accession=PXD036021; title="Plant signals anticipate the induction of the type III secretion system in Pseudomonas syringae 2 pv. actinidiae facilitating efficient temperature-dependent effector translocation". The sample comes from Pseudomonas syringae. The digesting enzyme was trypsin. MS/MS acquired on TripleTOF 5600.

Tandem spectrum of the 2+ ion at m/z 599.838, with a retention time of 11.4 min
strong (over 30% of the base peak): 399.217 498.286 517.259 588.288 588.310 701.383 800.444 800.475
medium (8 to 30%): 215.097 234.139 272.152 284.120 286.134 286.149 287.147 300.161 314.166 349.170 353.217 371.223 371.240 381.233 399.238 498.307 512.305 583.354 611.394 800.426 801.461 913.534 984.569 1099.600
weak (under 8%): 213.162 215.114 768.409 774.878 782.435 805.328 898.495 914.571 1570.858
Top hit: VDALVIAPADSK
Confidence in the match: very strong, 99%
Mods: none | Elemental formula: C53H91N13O18 | Monoisotopic mass: 1197.6605 Da | Matched intensity: 56% | Backbone bonds with an ion: 8 of 11 | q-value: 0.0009
Ions assigned:
284.12: int. PAD
286.13: b3
349.17: y3
353.22: int. IAPA
399.22: b4
498.29: b5
517.26: y5
588.29: y6
701.38: y7
782.44: y8-18
800.44: y8
913.53: y9
984.57: y10
1099.60: y11